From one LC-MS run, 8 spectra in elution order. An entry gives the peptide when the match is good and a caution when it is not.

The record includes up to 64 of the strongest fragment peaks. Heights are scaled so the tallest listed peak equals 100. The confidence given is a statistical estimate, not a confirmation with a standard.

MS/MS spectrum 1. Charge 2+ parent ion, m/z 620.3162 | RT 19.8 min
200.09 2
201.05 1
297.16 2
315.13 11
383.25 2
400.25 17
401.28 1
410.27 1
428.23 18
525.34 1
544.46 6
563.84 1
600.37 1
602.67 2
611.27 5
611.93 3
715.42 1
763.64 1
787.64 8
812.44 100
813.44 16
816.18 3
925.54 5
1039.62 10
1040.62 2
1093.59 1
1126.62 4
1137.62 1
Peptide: ISNIPDE[+14.0157]YFK
Estimated probability: 85%
Next best: another sequence or form (15%)
Modified residues: methylation on E7 | Error: -0.4 ppm | Observed mass: 1238.618 Da | Residues the ladder does not order: E7-F9
Ions assigned: 600.37 y4; 812.44 y6 +PD; 925.54 y7 +I; 1039.62 y8 +N; 1126.62 y9 +S; 315.13 b3 +ISN; 428.23 b4 +I; 525.34 b5 +P; 1093.59 b9; 297.16 b3-H2O; 410.27 b4-H2O; 400.25 a4; 611.27 prec-H2O++; 813.44 y6 13C; 1040.62 y8 13C

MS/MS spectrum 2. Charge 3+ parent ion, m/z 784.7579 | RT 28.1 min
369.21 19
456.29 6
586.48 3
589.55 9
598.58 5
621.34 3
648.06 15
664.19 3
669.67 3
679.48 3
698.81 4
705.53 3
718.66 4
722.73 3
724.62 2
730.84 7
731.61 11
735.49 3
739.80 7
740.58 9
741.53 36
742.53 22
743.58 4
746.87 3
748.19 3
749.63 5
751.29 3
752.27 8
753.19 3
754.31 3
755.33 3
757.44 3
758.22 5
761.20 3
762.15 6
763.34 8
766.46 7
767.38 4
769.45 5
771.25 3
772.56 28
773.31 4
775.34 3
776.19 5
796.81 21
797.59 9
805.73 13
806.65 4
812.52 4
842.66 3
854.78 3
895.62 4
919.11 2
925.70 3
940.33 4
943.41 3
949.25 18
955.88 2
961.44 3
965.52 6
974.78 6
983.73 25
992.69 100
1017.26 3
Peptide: DTLTSRPAQGVVTTLE[+14.0157]NVSPPR
Estimated probability: 40%
Next best: another sequence or form (60%)
Observed mass: 2351.252 Da
Ions assigned: 369.21 y3 +PPR; 456.29 y4 +S; 812.52 y7 +E[+14.0157]NV; 949.25 b18++; 992.69 b19++ +S; 740.58 y21-H2O+++; 983.73 b19-H2O++

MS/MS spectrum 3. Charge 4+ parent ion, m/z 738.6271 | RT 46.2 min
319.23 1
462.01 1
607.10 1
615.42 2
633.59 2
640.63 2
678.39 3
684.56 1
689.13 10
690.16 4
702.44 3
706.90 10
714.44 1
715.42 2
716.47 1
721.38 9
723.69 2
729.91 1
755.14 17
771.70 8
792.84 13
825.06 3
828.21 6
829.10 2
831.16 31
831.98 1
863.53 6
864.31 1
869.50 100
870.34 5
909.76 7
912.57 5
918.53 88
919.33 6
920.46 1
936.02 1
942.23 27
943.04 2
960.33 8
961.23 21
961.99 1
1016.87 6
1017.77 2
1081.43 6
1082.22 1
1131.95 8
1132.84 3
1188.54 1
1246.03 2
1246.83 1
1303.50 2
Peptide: AGAFDDLTELTYLYLDH[+57.0215]NKVTELPR
Estimated probability: 55%
Next best: AGAFDDLTELTYLYLD[+57.0215]HNKVTELPR (10%); another sequence or form (35%)
Positional isomers that this scan does not fully resolve.
Observed mass: 2950.479 Da
Ions assigned (best match): 771.70 y12++; 828.21 y13++ +L; 909.76 y14++ +Y; 960.33 y15++ +T; 1016.87 y16++ +L; 678.39 y16+++; 1081.43 y17++ +E; 721.38 y17+++; 1131.95 y18++ +T; 755.14 y18+++; 792.84 y19+++ +L; 831.16 y20+++ +D; 869.50 y21+++ +D; 918.53 y22+++ +F; 942.23 y23+++ +A; 961.23 y24+++ +G

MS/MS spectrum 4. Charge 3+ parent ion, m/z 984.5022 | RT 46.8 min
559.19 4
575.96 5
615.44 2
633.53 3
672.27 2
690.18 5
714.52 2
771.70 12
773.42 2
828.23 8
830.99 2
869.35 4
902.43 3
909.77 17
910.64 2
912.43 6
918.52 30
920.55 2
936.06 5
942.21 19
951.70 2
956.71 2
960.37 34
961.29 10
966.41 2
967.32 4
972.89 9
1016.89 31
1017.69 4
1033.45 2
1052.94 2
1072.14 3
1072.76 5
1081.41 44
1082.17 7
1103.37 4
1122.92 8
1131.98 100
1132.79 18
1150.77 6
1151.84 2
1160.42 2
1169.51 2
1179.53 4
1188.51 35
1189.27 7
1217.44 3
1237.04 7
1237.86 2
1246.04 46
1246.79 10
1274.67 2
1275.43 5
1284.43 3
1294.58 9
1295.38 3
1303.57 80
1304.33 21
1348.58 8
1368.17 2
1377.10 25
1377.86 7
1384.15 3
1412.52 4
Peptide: AGAFDDLTELTYLYLDH[+57.0215]NKVTELPR
Estimated probability: 70%
Next best: another sequence or form (30%)
Observed mass: 2950.485 Da
Ions assigned: 615.44 y5; 714.52 y6 +V; 956.71 y8 +NK; 1150.77 y9 +H[+57.0215]; 771.70 y12++ +YLD; 828.23 y13++ +L; 909.77 y14++ +Y; 960.37 y15++ +T; 1016.89 y16++ +L; 1081.41 y17++ +E; 1131.98 y18++ +T; 1188.51 y19++ +L; 1246.04 y20++ +D; 1303.57 y21++ +D; 1377.10 y22++ +F; 918.52 y22+++; 942.21 y23+++ +A; 920.55 b9; 1033.45 b10 +L; 559.19 b6-H2O; 773.42 b8-H2O; 902.43 b9-H2O; 1122.92 y18-H2O++ or y18-NH3++; 1294.58 y21-H2O++ or y21-NH3++; 1151.84 y9 13C

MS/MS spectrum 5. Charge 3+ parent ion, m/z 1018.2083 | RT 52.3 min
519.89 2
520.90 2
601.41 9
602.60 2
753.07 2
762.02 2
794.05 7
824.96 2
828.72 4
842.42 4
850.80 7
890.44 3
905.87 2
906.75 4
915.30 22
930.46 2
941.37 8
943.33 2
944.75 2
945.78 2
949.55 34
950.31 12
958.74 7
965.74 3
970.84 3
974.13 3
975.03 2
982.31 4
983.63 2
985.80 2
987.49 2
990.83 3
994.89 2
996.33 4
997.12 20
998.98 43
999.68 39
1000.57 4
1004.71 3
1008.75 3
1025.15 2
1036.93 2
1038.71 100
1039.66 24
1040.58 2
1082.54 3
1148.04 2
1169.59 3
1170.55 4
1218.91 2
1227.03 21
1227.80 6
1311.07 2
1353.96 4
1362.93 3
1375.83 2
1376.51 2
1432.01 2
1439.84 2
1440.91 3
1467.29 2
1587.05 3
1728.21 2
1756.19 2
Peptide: [+57.0215]-LNNLTFLYLDHNALESVPLNLPESLR
Estimated probability: 25%
Next best: another sequence or form (75%)
Observed mass: 3051.603 Da
Ions assigned: 601.41 y5; 828.72 y7 +NL; 941.37 y8 +L; 1038.71 y9 +P; 519.89 y9++; 1353.96 y12 +ESV; 1587.05 b13; 794.05 b13++; 850.80 b14++ +L; 915.30 b15++ +E; 958.74 b16++ +S; 1170.55 b20++; 1227.03 b21++ +L; 1439.84 b25++; 949.55 b16-H2O++; 998.98 b17-H2O++; 602.60 y5 13C; 1039.66 y9 13C

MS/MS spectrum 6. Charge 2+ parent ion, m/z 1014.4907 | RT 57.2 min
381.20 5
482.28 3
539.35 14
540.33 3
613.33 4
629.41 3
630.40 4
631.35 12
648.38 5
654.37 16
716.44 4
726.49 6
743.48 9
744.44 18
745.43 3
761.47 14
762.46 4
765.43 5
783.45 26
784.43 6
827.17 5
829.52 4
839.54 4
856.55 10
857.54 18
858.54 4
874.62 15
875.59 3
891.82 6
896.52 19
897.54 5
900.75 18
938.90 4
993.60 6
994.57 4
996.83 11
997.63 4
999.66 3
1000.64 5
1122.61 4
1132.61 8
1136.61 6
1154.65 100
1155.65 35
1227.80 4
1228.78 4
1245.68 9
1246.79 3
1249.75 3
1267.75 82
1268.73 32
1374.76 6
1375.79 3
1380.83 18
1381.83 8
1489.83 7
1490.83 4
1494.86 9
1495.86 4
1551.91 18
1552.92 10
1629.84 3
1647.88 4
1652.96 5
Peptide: LDFTGNLIE[+14.0157]DIEDGTFSK
Estimated probability: 90%
Modified residues: methylation on E9 | Error: -3.3 ppm | Observed mass: 2026.967 Da | Residues the ladder does not order: L1-D2, E9-D10, F16-K18
Ions assigned: 381.20 y3 +FSK; 482.28 y4 +T; 539.35 y5 +G; 654.37 y6 +D; 783.45 y7 +E; 896.52 y8 +I; 1154.65 y10 +E[+14.0157]D; 1267.75 y11 +I; 1380.83 y12 +L; 1494.86 y13 +N; 1551.91 y14 +G; 1652.96 y15 +T; 827.17 y15++; 900.75 y16++ +F; 648.38 b6; 761.47 b7 +L; 874.62 b8 +I; 1132.61 b10 +E[+14.0157]D; 1245.68 b11 +I; 1374.76 b12 +E; 1489.83 b13 +D; 1647.88 b15 +GT; 765.43 y7-H2O; 993.60 y9-H2O; 1136.61 y10-H2O; 1249.75 y11-H2O; 630.40 b6-H2O; 631.35 b6-NH3; 743.48 b7-H2O; 744.44 b7-NH3; 856.55 b8-H2O; 857.54 b8-NH3; 999.66 b9-H2O; 1000.64 b9-NH3; 1227.80 b11-H2O; 1228.78 b11-NH3; 1629.84 b15-H2O; 540.33 y5 13C; 745.43 b7-NH3 13C; 762.46 b7 13C; 784.43 y7 13C; 858.54 b8-NH3 13C; 875.59 b8 13C; 897.54 y8 13C; 1155.65 y10 13C; 1246.79 b11 13C; 1268.73 y11 13C; 1375.79 b12 13C; 1381.83 y12 13C; 1490.83 b13 13C; 1495.86 y13 13C; 1552.92 y14 13C

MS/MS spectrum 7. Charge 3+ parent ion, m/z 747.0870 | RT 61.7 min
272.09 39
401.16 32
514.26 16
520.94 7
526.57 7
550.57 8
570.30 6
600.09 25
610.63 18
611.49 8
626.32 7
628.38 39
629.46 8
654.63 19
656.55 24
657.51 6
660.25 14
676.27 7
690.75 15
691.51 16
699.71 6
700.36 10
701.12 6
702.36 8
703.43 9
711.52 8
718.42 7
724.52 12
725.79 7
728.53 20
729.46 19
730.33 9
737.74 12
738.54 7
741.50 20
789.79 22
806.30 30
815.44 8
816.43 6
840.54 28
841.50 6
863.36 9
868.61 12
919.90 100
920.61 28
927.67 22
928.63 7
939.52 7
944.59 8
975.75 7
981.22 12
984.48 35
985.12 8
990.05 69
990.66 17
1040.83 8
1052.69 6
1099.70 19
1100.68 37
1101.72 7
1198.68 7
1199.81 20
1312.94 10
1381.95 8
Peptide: FLPSEQIQ[+0.9840]GVVISVINLEPR
Estimated probability: 55%
Next best: FLPSEQ[+0.9840]IQGVVISVINLEPR (40%)
Positional isomers that this scan does not fully resolve.
Observed mass: 2238.239 Da
Ions assigned (best match): 272.09 y2 +PR; 401.16 y3 +E; 514.26 y4 +L; 628.38 y5 +N; 741.50 y6 +I; 840.54 y7 +V; 927.67 y8 +S; 1040.83 y9 +I; 520.94 y9++; 570.30 y10++ +V; 990.05 y18++; 702.36 b6; 815.44 b7 +I; 944.59 b8 +Q[+0.9840]; 1100.68 b10 +GV; 1199.81 b11 +V; 1312.94 b12 +I; 700.36 b13++ +S; 806.30 b15++ +VI; 863.36 b16++ +N; 919.90 b17++ +L; 724.52 y6-NH3; 981.22 y18-H2O++; 691.51 b13-H2O++; 975.75 b18-H2O++; 984.48 b18++ or b9-NH3; 629.46 y5 13C; 841.50 y7 13C; 928.63 y8 13C; 1101.72 b10 13C

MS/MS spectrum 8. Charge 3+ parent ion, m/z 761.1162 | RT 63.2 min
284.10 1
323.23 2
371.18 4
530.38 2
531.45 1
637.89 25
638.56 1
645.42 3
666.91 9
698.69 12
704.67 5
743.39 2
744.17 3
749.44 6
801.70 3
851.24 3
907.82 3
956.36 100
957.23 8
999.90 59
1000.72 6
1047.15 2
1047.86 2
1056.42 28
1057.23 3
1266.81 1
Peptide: GLLSPLVN[+0.9840]LFILQLNN[+0.9840]NKIR
Estimated probability: 25%
Next best: GLLSPLVNLFILQLN[+0.9840]N[+0.9840]NKIR (25%); GLLSPLVN[+0.9840]LFILQLNNN[+0.9840]KIR (15%); GLLSPLVNLFILQLN[+0.9840]NN[+0.9840]KIR (15%); another sequence or form (20%)
Positional isomers that this scan does not fully resolve.
Observed mass: 2280.327 Da
Ions assigned (best match): 530.38 y4; 645.42 y5 +N[+0.9840]; 744.17 y12++; 801.70 y13++ +N[+0.9840]; 851.24 y14++ +V; 907.82 y15++ +L; 956.36 y16++ +P; 637.89 y16+++; 999.90 y17++ +S; 666.91 y17+++; 1056.42 y18++ +L; 704.67 y18+++; 371.18 b4; 698.69 y18-H2O+++

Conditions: Sample: Homo sapiens. Sample conditions: clinical group: normal disc. Proteolytic enzyme: trypsin. Setup: LTQ Orbitrap Velos, CID. MS2 resolution: low (0.5 m/z tolerance).